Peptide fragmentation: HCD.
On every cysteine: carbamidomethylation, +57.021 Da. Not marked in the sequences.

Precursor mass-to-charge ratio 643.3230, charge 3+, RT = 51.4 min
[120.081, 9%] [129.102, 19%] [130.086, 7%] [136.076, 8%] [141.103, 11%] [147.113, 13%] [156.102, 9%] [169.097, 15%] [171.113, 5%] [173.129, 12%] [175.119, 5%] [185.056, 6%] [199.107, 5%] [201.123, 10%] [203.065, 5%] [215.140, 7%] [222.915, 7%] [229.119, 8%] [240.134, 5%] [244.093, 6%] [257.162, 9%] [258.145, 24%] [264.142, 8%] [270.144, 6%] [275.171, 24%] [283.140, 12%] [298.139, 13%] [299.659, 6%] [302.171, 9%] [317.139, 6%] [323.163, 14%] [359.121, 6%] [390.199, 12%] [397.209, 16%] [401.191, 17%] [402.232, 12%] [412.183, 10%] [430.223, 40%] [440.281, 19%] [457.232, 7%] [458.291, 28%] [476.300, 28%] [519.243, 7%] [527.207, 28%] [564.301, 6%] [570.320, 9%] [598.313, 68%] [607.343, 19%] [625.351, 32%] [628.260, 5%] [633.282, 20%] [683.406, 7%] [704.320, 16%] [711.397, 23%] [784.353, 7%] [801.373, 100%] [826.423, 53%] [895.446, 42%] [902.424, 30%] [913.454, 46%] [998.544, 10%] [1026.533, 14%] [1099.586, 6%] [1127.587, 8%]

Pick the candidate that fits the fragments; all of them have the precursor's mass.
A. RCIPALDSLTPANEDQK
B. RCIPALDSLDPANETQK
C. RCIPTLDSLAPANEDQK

(A)

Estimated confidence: 99%
Ions assigned:
129.102  y1-H2O
130.086  y1-NH3
141.103  internal-PA-CO
147.113  y1
169.097  internal-PA
171.113  internal-TP-CO
173.129  internal-SL-CO
185.056  internal-DS-H2O
199.107  internal-TP
201.123  internal-SL
203.065  internal-DS
215.140  internal-LT
229.119  internal-LD
244.093  internal-NE
257.162  y2-H2O
258.145  y2-NH3
264.142  b4 2+
270.144  internal-TPA
275.171  y2
283.140  internal-PAN
299.659  b5 2+
302.171  internal-SLT
317.139  b2
359.121  internal-NED
390.199  y3
397.209  internal-PALD
401.191  y7 2+
402.232  a3
412.183  internal-PANE
430.223  b3
457.232  b8 2+
519.243  y4
527.207  internal-PANED
564.301  b10 2+
570.320  a5
598.313  b5
633.282  y5
683.406  a6
704.320  y6
711.397  b6
784.353  y7-NH3
801.373  y7
826.423  b7
895.446  b8-H2O
902.424  y8
913.454  b8
998.544  a9
1026.533  b9
1099.586  a10
1127.587  b10